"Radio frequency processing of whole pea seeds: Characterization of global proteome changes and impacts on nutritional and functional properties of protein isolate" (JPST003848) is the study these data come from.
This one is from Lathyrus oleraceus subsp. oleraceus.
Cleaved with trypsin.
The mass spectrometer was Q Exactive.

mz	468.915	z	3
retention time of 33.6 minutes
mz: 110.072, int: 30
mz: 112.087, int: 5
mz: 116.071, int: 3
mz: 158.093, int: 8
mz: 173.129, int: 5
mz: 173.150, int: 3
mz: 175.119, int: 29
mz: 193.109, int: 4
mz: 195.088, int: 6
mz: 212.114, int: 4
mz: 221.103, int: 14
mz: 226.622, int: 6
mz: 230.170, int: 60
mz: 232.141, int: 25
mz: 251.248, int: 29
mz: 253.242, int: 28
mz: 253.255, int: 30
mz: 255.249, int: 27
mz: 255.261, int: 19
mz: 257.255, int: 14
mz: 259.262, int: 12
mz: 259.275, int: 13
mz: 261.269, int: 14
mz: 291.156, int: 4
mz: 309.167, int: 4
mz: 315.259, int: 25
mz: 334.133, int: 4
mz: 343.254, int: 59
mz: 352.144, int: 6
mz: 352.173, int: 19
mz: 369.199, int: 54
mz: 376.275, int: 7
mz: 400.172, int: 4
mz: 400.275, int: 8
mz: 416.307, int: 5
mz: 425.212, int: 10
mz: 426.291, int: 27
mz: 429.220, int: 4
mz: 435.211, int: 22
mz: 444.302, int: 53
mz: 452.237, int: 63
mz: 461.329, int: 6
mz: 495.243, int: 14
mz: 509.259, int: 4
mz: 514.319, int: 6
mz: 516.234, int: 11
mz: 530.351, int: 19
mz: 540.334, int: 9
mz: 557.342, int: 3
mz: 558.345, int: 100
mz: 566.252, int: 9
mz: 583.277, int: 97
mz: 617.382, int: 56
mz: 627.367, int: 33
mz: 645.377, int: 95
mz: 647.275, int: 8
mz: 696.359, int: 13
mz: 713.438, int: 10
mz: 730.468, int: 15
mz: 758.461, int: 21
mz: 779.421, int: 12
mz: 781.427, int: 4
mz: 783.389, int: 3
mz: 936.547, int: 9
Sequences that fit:
1. (+229.16)-ITNSLMM(+15.99)HGR	0.50
2. (+229.16)-LTNSLMM(+15.99)HGR	0.50
Mass alone cannot separate the I and L versions.
Precursor neutral mass: 1403.723 Da
Peak assignments under the best match:
mz: 110.072, int: 30 [imm. H]
mz: 112.087, int: 5 [imm. R-NH3]
mz: 116.071, int: 3 [unknown]
mz: 158.093, int: 8 [y(1)-NH3]
mz: 173.129, int: 5 [unknown]
mz: 173.150, int: 3 [unknown]
mz: 175.119, int: 29 [y(1)]
mz: 193.109, int: 4 [unknown]
mz: 195.088, int: 6 [int HG]
mz: 212.114, int: 4 [unknown]
mz: 221.103, int: 14 [unknown]
mz: 226.622, int: 6 [unknown]
mz: 230.170, int: 60 [whole tag]
mz: 232.141, int: 25 [y(2)]
mz: 251.248, int: 29 [unknown]
mz: 253.242, int: 28 [unknown]
mz: 253.255, int: 30 [unknown]
mz: 255.249, int: 27 [unknown]
mz: 255.261, int: 19 [unknown]
mz: 257.255, int: 14 [unknown]
mz: 259.262, int: 12 [unknown]
mz: 259.275, int: 13 [unknown]
mz: 261.269, int: 14 [unknown]
mz: 291.156, int: 4 [unknown]
mz: 309.167, int: 4 [unknown]
mz: 315.259, int: 25 [a(1)]
mz: 334.133, int: 4 [unknown]
mz: 343.254, int: 59 [b(1)]
mz: 352.144, int: 6 [unknown]
mz: 352.173, int: 19 [y(3)-NH3]
mz: 369.199, int: 54 [y(3)]
mz: 376.275, int: 7 [unknown]
mz: 400.172, int: 4 [unknown]
mz: 400.275, int: 8 [unknown]
mz: 416.307, int: 5 [a(2)]
mz: 425.212, int: 10 [unknown]
mz: 426.291, int: 27 [b(2)-H2O]
mz: 429.220, int: 4 [unknown]
mz: 435.211, int: 22 [unknown]
mz: 444.302, int: 53 [b(2)]
mz: 452.237, int: 63 [y(4)-CH4SO]
mz: 461.329, int: 6 [unknown]
mz: 495.243, int: 14 [unknown]
mz: 509.259, int: 4 [unknown]
mz: 514.319, int: 6 [unknown]
mz: 516.234, int: 11 [y(4)]
mz: 530.351, int: 19 [a(3)]
mz: 540.334, int: 9 [b(3)-H2O]
mz: 557.342, int: 3 [unknown]
mz: 558.345, int: 100 [b(3)]
mz: 566.252, int: 9 [unknown]
mz: 583.277, int: 97 [y(5)-CH4SO]
mz: 617.382, int: 56 [a(4)]
mz: 627.367, int: 33 [b(4)-H2O]
mz: 645.377, int: 95 [b(4)]
mz: 647.275, int: 8 [y(5)]
mz: 696.359, int: 13 [y(6)-CH4SO]
mz: 713.438, int: 10 [unknown]
mz: 730.468, int: 15 [a(5)]
mz: 758.461, int: 21 [b(5)]
mz: 779.421, int: 12 [unknown]
mz: 781.427, int: 4 [unknown]
mz: 783.389, int: 3 [y(7)-CH4SO]
mz: 936.547, int: 9 [unknown]